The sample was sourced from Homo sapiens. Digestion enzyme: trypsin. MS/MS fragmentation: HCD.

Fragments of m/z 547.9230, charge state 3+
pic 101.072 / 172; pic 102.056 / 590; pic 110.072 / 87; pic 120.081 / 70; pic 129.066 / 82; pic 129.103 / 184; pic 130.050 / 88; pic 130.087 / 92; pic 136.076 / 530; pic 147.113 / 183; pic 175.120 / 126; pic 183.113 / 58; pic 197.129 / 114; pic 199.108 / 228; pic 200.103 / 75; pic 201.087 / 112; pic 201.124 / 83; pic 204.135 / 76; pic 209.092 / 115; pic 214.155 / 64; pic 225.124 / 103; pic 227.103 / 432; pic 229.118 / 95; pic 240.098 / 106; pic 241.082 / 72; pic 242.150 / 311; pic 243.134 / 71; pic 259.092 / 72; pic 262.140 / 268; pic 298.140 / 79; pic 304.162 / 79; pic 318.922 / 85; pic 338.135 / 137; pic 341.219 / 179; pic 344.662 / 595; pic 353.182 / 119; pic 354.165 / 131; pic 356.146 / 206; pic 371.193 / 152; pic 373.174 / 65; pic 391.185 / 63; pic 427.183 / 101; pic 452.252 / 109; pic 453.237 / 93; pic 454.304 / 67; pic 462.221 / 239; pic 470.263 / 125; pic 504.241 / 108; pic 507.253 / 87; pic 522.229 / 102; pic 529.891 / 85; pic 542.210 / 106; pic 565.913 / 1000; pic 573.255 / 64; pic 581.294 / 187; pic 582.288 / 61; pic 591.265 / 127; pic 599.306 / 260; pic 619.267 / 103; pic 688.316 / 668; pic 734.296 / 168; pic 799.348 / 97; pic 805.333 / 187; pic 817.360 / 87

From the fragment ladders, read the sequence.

Converting the precursor at m/z 547.9230 (3+) to neutral mass gives 1640.747 Da.

y ions read from the C-terminal end; the starting point is water plus a proton (19.018):
y1 147.113: +128.095 = K
y2 262.140: +115.027 = maybe D
y3 391.185: +129.045 = E
y4 462.221: +71.036 = A
y5 591.265: +129.044 = E
y6 688.316: +97.051 = P
y7 817.360: +129.044 = E
Spacing between the final y ion and MH+: 824.39 = a gap, left open

b series | from N-terminus | start H+ (1.007):
b2 242.150: +241.143 = perhaps L/I + Q (order unknown)
b3 371.193: +129.043 = E
b4 470.263: +99.070 = V
b5 599.306: +129.043 = E

Joining the ladders at b 599.306 and y 817.360: 226.10 = perhaps E + P (order unknown)

Partial sequence: [241.143]EVE[226.10]EPEAE[115.027]K.

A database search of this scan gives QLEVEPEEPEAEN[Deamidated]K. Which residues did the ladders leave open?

- QL: calculated 241.143, observed 241.143
- PE: calculated 226.095, observed 226.10
- N[Deamidated]: calculated 115.027, observed 115.027
Total: 1640.742 Da calculated, 1640.747 Da from the precursor.

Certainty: high
Explained peaks: 147.11 y1; 262.14 y2; 391.19 y3; 462.22 y4; 591.27 y5; 688.32 y6; 344.66 y6²⁺; 817.36 y7; 522.23 y9²⁺; 242.15 b2; 371.19 b3; 470.26 b4; 599.31 b5; 129.10 y1-H2O; 130.09 y1-NH3; 373.17 y3-H2O; 573.26 y5-H2O; 799.35 y7-H2O; 225.12 b2-NH3; 353.18 b3-H2O; 354.17 b3-NH3; 452.25 b4-H2O; 453.24 b4-NH3; 581.29 b5-H2O; 101.07 a1; 214.16 a2; 199.11 internal-EP-CO; 201.09 internal-EA; 201.12 internal-EV-CO; 209.09 internal-EP-H2O; 227.10 internal-EP; 229.12 internal-EV; 241.08 internal-EE-H2O; 243.13 internal-LE; 259.09 internal-EE; 298.14 internal-PEA; 338.14 internal-EPE-H2O; 356.15 internal-EPE; 427.18 internal-EPEA; 542.21 internal-PEAEN[Deamidated]; 102.06 imm E